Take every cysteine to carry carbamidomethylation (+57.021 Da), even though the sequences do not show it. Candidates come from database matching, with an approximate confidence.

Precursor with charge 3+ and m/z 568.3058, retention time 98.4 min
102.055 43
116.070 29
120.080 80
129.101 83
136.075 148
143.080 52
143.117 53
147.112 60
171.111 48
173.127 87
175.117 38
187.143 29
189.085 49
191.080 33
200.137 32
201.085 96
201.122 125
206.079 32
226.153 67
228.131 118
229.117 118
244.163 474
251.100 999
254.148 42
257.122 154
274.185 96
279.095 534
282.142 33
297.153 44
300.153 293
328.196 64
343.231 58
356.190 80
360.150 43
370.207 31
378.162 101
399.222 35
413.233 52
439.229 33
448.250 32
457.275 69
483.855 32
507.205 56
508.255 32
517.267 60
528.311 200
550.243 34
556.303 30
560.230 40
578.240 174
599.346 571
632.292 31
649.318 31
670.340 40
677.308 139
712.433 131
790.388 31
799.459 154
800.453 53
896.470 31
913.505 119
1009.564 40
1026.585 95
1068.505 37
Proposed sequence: DYVEAVLNSLAANVPK (confidence 0.99)
Molecular formula: C76H123N19O25
Bonds covered: 14 of 15
From protein: dynamin GTPase (AXG93_1838s1110, A0A176WGT2)
Location: 775-790
Residues the ladder does not order: D1-Y2
Peak identities: 102.055 = imm E; 129.101 = y1-H2O+; 136.075 = imm Y; 143.080 = int. AA; 143.117 = int. AV-CO; 147.112 = y1+; 171.111 = int. AV; 173.127 = int. SL-CO; 200.137 = int. LN-CO; 201.085 = int. EA; 201.122 = int. SL; 226.153 = y2-H2O+; 228.131 = int. LN; 229.117 = int. VE; 244.163 = y2+; 251.100 = a2+; 257.122 = int. AAN; 279.095 = b2+; 282.142 = int. VEA-H2O; 300.153 = int. VEA; 343.231 = y3+; 356.190 = int. AANV; 360.150 = b3-H2O+; 370.207 = int. LAAN; 378.162 = b3+; 399.222 = int. VEAV; 413.233 = int. EAVL; 448.250 = y9-H2O++; 457.275 = y4+; 507.205 = b4+; 528.311 = y5+; 550.243 = a5+; 560.230 = b5-H2O+; 578.240 = b5+; 599.346 = y6+; 649.318 = a6+; 677.308 = b6+; 712.433 = y7+; 790.388 = b7+; 799.459 = y8+; 896.470 = y9-NH3+; 913.505 = y9+; 1009.564 = y10-NH3+; 1026.585 = y10+

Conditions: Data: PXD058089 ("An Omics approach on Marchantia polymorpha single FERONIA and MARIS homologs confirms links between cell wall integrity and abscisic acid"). The sample was taken from Marchantia polymorpha. Sample conditions: run type: fraction series; material: thallus with rhizoids; pooled conditions: Tak-1, Tak-2, Mpfer-1, Mpmri-1; extract: strong cation exchange fractionation; fraction: SCX fraction 8. Digested with trypsin. Spectra were recorded on Q Exactive Plus using HCD fragmentation.